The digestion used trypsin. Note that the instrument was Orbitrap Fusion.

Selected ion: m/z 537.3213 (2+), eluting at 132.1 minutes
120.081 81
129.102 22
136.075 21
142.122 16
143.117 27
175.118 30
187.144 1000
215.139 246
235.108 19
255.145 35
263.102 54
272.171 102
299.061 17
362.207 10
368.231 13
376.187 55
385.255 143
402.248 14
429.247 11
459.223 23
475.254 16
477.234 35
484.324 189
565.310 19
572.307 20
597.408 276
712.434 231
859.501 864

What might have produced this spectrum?
TIFDLVLPR 0.99

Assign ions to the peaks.
120.081 immonium F, 175.118 y(1), 187.144 a(2), 215.139 b(2), 235.108 internal FD-28, 255.145 y(2)-17, 263.102 internal FD, 272.171 y(2), 362.207 b(3), 368.231 y(3)-17, 376.187 internal IFD, 385.255 y(3), 459.223 b(4)-18, 475.254 internal FDLV, 477.234 b(4), 484.324 y(4), 572.307 b(5)-18, 597.408 y(5), 712.434 y(6), 859.501 y(7)